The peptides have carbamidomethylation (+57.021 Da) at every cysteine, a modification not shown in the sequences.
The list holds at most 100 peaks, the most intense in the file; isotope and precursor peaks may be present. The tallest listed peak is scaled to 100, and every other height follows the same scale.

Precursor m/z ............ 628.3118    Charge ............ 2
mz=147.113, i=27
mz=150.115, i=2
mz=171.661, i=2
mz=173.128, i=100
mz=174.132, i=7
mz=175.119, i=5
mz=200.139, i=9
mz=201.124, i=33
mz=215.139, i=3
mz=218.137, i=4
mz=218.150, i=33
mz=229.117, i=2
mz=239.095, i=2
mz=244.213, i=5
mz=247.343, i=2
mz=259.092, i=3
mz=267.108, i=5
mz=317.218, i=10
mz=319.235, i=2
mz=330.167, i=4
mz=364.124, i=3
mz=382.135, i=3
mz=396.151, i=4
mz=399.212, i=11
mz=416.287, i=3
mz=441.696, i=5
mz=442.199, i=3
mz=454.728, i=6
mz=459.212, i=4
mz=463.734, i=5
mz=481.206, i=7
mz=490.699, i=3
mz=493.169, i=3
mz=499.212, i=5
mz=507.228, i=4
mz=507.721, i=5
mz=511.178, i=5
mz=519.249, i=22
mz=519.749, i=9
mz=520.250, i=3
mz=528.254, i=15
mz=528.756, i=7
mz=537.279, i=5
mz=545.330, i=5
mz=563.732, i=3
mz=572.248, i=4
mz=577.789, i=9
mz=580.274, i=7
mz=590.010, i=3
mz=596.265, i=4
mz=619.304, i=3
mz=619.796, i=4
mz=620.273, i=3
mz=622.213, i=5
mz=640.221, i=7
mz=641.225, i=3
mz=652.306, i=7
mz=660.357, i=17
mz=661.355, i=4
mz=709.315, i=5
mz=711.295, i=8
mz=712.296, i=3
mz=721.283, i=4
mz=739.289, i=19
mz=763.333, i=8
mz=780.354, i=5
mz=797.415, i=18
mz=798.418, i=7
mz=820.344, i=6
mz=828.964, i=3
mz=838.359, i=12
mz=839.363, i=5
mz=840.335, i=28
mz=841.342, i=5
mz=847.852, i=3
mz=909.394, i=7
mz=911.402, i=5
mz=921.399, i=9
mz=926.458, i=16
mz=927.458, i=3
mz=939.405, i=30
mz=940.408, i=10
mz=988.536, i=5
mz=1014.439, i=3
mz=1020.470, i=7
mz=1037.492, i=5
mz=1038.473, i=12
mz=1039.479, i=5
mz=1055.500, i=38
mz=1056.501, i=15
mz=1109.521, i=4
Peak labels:
147.11 y1
218.15 y2
317.22 y3
416.29 y4
545.33 y5
660.36 y6
797.42 y7
399.21 y7++
926.46 y8
463.73 y8++
1055.50 y9
528.25 y9++
577.79 y10++
201.12 b2
330.17 b3
459.21 b4
596.27 b5
711.30 b6
840.34 b7
939.41 b8
1038.47 b9
1109.52 b10
200.14 y2-H2O
454.73 y8-H2O++
1037.49 y9-H2O
519.25 y9-H2O++
921.40 b8-H2O
1020.47 b9-H2O
173.13 a2
619.30 p-H2O++
619.80 p-NH3++
229.12 int. VE
259.09 int. EE
267.11 int. EH
364.12 int. EHD-H2O
382.14 int. EHD
396.15 int. EEH
481.21 int. HDEV
511.18 int. EEHD
174.13 a2 13C
519.75 y9-H2O++ 13C
520.25 y9-H2O++ 13C2
528.76 y9++ 13C
661.36 y6 13C
712.30 b6 13C
798.42 y7 13C
841.34 b7 13C
927.46 y8 13C
940.41 b8 13C
1039.48 b9 13C
1056.50 y9 13C
Peptide: TVEEHDEVVAK [99%]
Elemental formula: C53H86N14O21
Share of listed intensity explained: 76%
Bond coverage: 10 of 10
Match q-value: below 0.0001
Protein's organism: Entamoeba histolytica
Observed mass: 1254.609 Da

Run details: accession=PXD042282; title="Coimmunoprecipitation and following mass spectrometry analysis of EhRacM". The sample is from Entamoeba histolytica HM-1:IMSS. DSP crosslinking, anti-HA agarose immunoprecipitation, HA-peptide elution; SP3 cleanup, reduction/alkylation, on-bead trypsin digestion; nanoLC C18 reverse-phase, Orbitrap Fusion Lumos DDA with HCD; Mascot/Scaffold search. Conditions of this sample: strain: HM-1:IMSS; material: trophozoites; genotype: empty vector (pEhEx-HA mock); treatment: DSP crosslinking; medium: BIS medium; extract: anti-HA co-immunoprecipitation eluate. Enzymatic digestion was performed using trypsin. Which instrument? Orbitrap Fusion Lumos.